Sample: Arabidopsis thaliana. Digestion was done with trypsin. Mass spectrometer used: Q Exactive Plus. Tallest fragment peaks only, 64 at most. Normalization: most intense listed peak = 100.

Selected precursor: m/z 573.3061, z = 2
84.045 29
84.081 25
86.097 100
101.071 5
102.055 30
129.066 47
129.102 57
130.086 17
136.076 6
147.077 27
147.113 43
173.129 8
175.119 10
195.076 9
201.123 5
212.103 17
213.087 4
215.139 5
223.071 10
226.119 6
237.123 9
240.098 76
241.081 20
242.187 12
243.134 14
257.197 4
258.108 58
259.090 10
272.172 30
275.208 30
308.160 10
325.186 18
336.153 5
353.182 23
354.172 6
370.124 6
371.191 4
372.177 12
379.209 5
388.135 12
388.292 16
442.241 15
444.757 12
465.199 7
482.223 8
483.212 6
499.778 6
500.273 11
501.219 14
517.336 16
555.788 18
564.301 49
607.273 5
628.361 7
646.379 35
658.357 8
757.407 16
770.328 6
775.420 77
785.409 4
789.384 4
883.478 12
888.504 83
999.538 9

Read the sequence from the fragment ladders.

A neutral mass of 1144.598 Da follows from the precursor at m/z 573.3061 with charge 2+.

y series, C-terminal end first, starting from the mass of water plus a proton (19.018):
y1 147.113: +128.095 = K
y2 275.208: +128.095 = K
y3 388.292: +113.084 = L/I
y4 517.336: +129.044 = E
y5 646.379: +129.043 = E
y6 775.420: +129.041 = E
y7 888.504: +113.084 = L/I
End of the y ladder to MH+: 257.10 = a gap that fits A + W, or E + Q (order open)

b series (read from the N-terminus; start 1.007, a proton):
b2 258.108: +257.101 = a gap that fits A + W, or E + Q (order open)
b3 371.191: +113.083 = L/I

So far the sequence reads <257.101>LEEELKK, with masses in place of the unread parts. L = Leu or Ile.

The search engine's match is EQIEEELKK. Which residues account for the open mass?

- EQ: calculated 257.101, observed 257.101
The peptide's calculated mass is 1144.598 Da.

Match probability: 0.99
Assignments: 86.10 [imm L/I] | 888.50 [y7] | 775.42 [y6] | 240.10 [b2-H2O] | 258.11 [b2] | 129.10 [y1-H2O] | 564.30 [parent-H2O++] | 147.11 [y1] | 646.38 [y5] | 102.06 [a1] | 275.21 [y2] | 84.05 [imm E-H2O] | 84.08 [imm K-NH3] | 353.18 [b3-H2O] | 241.08 [b2-NH3] | 130.09 [y1-NH3] | 757.41 [y6-H2O] | 388.29 [y3] | 517.34 [y4] | 501.22 [internal IEEE] | 243.13 [internal IE] | 444.76 [y7++] | 388.14 [internal EEE] | 242.19 [internal LK] | 372.18 [internal IEE] | 500.27 [y8-NH3++] | 999.54 [y8-NH3] | 482.22 [b4-H2O] | 628.36 [y5-H2O] | 499.78 [y8-H2O++] | 483.21 [b4-NH3] | 370.12 [internal EEE-H2O] | 101.07 [imm Q] | 215.14 [internal IE-CO] | 379.21 [y6-H2O++] | 371.19 [b3] | 257.20 [y2-H2O]